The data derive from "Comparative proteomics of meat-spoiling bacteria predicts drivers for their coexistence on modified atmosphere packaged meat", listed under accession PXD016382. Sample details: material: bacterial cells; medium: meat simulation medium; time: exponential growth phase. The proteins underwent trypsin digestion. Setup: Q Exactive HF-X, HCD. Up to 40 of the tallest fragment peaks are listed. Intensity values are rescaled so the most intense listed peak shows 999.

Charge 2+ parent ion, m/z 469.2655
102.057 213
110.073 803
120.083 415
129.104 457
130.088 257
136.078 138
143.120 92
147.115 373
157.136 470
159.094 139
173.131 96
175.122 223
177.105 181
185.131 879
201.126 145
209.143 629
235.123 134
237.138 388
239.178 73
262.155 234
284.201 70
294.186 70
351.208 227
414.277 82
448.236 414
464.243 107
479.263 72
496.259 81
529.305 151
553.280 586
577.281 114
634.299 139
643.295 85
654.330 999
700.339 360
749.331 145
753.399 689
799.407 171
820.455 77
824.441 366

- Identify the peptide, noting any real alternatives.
  IAVTGYTGR - firm, 99%

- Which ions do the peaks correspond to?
  175.122: y1 | 496.259: y4 | 553.280: y5 | 654.330: y6 | 753.399: y7 | 824.441: y8 | 185.131: b2 | 284.201: b3 | 157.136: a2 | 136.078: Y immonium
Probably co-isolated: HVFSDGFK (2+), giving 147.115: y1 | 237.138: b2 | 294.186: y2 | 351.208: y3 | 643.295: b6 | 700.339: y6 | 799.407: y7